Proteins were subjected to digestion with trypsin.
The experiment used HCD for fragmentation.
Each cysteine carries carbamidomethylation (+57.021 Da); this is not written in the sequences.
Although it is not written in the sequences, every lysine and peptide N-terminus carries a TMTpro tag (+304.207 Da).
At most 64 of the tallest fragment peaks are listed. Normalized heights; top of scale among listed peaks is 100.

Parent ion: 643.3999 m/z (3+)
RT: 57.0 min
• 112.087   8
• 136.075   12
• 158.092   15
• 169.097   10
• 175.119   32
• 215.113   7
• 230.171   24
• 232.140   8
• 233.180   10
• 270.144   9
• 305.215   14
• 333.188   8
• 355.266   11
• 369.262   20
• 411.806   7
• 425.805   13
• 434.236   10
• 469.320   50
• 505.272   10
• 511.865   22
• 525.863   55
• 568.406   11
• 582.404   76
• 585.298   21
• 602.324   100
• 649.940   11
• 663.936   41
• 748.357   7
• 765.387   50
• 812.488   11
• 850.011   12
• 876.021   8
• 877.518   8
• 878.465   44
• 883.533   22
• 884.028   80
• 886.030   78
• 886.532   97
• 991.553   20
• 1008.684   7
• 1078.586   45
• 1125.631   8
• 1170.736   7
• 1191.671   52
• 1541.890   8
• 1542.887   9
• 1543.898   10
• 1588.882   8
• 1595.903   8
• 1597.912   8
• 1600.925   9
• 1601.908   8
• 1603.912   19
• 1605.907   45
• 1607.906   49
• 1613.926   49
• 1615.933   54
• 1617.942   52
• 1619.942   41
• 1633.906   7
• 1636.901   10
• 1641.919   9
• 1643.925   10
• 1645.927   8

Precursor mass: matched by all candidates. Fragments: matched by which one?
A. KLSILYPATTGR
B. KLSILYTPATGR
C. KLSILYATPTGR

Choose A, KLSILYPATTGR.

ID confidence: 99%
Assignments: 175.119 y(1) | 232.140 y(2) | 333.188 y(3) | 434.236 y(4) | 505.272 y(5) | 602.324 y(6) | 765.387 y(7) | 878.465 y(8) | 991.553 y(9) | 1078.586 y(10) | 1191.671 y(11) | 369.262 b(1)^2 | 425.805 b(2)^2 | 469.320 b(3)^2 | 525.863 b(4)^2 | 582.404 b(5)^2 | 663.936 b(6)^2 | 158.092 y(1)-NH3 | 215.113 y(2)-NH3 | 585.298 y(6)-NH3 | 748.357 y(7)-NH3 | 169.097 internal-PA | 270.144 internal-PAT | 112.087 imm R-NH3 | 136.075 imm Y | 305.215 tag ion